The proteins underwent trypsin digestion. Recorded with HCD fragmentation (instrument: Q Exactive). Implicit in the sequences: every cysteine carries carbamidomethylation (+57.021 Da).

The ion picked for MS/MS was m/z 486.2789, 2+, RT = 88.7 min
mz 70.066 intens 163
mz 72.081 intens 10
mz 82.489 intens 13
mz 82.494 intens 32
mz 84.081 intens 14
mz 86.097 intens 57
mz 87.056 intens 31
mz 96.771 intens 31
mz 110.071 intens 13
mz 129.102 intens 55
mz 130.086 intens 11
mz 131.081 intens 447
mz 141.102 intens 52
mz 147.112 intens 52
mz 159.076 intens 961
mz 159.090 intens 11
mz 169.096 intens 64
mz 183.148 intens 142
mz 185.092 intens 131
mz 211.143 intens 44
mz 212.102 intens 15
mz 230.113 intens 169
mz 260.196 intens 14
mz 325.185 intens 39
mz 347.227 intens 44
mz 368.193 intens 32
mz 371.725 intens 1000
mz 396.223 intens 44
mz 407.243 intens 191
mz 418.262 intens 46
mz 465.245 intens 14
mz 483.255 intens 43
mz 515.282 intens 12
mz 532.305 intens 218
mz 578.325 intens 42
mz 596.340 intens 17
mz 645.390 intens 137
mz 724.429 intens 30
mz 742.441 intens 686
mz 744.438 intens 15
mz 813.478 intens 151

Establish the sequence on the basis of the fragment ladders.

The neutral mass of the precursor (m/z 486.2789, 2+) is 970.543 Da.

y ions: C-terminus first, starting mass water plus a proton (19.018):
y1 147.112: +128.094 = K
y2 260.196: +113.084 = L/I
y3 347.227: +87.031 = S
y4 418.262: +71.035 = A
y5 532.305: +114.043 = N
y6 645.390: +113.085 = L/I
y7 742.441: +97.051 = P
y8 813.478: +71.037 = A
The whole peptide (MH+) lies 158.07 above the last y ion, matching a mass that would fit A + S, or G + T

b ions, from the N-terminus, starting at a proton (1.007):
b2 159.076: +158.069 = a mass that would fit A + S, or G + T
b3 230.113: +71.037 = A

Reading, N- to C-terminus: [158.069]APLNASLK (unresolved stretches are given as masses). Read L as L or I.

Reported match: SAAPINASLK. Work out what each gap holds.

158.069 = SA (calculated 158.069)
Calculated mass 970.545 Da; observed 970.543 Da.

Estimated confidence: very high, 99%
Assignments: {"70.066": "Imm-P", "84.081": "Imm-K-NH3", "86.097": "Imm-L/I", "87.056": "Imm-N", "129.102": "y1-H2O", "130.086": "y1-NH3", "131.081": "a2", "141.102": "internal-AP-CO", "147.112": "y1", "159.076": "b2", "169.096": "internal-AP", "183.148": "internal-PI-CO", "211.143": "internal-PI", "212.102": "b3-H2O", "230.113": "b3", "260.196": "y2", "325.185": "internal-PIN", "347.227": "y3", "371.725": "y7(2+)", "396.223": "internal-APIN", "407.243": "y8(2+)", "418.262": "y4", "483.255": "internal-PINAS", "515.282": "y5-NH3", "532.305": "y5", "596.340": "internal-PINASL", "645.390": "y6", "724.429": "y7-H2O", "742.441": "y7", "813.478": "y8"}